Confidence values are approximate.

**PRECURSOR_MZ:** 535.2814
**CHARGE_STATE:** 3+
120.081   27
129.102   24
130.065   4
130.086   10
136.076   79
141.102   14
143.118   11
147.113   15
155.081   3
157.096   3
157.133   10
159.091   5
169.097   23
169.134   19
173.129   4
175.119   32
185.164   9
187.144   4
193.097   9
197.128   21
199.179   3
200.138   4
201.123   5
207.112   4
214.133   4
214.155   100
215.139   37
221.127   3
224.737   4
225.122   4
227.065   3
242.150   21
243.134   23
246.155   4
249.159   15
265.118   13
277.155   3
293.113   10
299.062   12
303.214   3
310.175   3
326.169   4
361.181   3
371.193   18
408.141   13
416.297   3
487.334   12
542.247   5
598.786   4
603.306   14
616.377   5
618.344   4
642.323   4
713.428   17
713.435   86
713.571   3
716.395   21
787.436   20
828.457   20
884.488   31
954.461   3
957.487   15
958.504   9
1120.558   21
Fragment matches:
ion	m/z
y1 +R	175.119
y2 +K	303.214
y3 +I	416.297
y4 +A	487.334
y5 +E	616.377
y6 +P	713.428
y7 +D	828.457
y9 +YE	1120.558
b2 +(cam)-AL	242.150
b3 +E	371.193
y3-NH3++	200.138
a2	214.155
internal YED	408.141
immonium Y	136.076
Match: (cam)-ALELYEDPEAIKR
P(correct): 65%

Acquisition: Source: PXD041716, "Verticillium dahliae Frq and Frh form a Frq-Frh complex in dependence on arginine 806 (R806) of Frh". In terms of species, the sample is from Verticillium dahliae JR2. The study tests whether the clock proteins Frq and Frh of the plant pathogenic fungus Verticillium dahliae form a complex, and whether this depends on arginine 806 of Frh. GFP pull-downs from strains expressing Frh-GFP or Frh(R806H)-GFP were compared with a wild-type control carrying free GFP, in three biological replicates. The sample: strain: JR2; material: mycelium; medium: simulated xylem medium; time: 2 days; extract: GFP pull-down eluate. Digestion protease: trypsin. MS used: Q Exactive HF. The software merged each recognised isotope cluster into one peak at charge 1.